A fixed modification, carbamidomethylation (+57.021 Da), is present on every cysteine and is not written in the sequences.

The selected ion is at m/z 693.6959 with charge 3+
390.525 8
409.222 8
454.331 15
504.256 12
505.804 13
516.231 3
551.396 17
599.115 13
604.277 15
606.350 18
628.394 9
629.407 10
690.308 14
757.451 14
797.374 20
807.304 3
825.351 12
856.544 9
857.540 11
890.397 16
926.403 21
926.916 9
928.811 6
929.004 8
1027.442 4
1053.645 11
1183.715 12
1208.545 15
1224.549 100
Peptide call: IKIVSSQVPTTTDANDSFR
Assignment confidence: strong, 90%
Mods: none
Molecular formula: C89H147N25O32
Calculated mass: 2078.0644 Da
Precursor mass error: +0.7 ppm
Explained intensity: 34%
Backbone bonds with an ion: 5 of 18
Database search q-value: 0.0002
Organism: Flavobacterium johnsoniae
Peak annotations: y(3) (409.222) | y(11) (1224.549) | b(4) (454.331) | b(6) (628.394) | b(10) (1053.645) | int PTTTD (516.231)

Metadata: Sample: Flavobacterium johnsoniae. Recorded for this sample: medium: CYE medium. Proteins were subjected to digestion with trypsin. Spectrometer: timsTOF Pro.